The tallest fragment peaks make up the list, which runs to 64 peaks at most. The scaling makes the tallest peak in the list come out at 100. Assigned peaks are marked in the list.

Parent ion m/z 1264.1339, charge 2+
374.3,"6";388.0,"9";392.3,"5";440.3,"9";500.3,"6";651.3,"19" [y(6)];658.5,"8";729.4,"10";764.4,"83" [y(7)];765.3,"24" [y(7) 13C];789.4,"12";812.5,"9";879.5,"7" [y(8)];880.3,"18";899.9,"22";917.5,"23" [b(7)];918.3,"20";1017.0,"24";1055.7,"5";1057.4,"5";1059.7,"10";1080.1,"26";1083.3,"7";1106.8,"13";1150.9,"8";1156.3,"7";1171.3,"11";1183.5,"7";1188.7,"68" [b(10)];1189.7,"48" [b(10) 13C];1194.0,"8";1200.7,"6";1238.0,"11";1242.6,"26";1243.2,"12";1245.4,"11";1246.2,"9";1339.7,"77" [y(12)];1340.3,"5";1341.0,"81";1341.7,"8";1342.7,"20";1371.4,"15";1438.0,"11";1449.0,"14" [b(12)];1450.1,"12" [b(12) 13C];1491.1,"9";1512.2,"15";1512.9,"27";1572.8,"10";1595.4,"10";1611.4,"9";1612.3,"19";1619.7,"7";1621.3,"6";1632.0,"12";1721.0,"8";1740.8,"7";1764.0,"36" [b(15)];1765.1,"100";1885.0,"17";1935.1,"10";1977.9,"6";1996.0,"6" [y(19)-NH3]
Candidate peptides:
1. (tmt)-STPEGSEVGDFLSLDLGGTNFR (prob. 90%)
Calculated monoisotopic mass: 2526.2441 Da
Precursor mass error: +3.6 ppm
Explained intensity: 36%
Backbone bonds with an ion: 6 of 21
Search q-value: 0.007
From protein: Hexokinase-4 (Gck, P52792)
Position in protein: 64-85
Species: Mus musculus
Measured neutral mass: 2526.253 Da

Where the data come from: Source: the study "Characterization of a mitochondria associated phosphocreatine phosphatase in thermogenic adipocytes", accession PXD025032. Source species: Mus musculus. The peptides come from proteins digested with trypsin. For these measurements the instrument was Orbitrap Fusion Lumos and fragmentation was done by CID. MS2 resolution: low (0.5 m/z tolerance).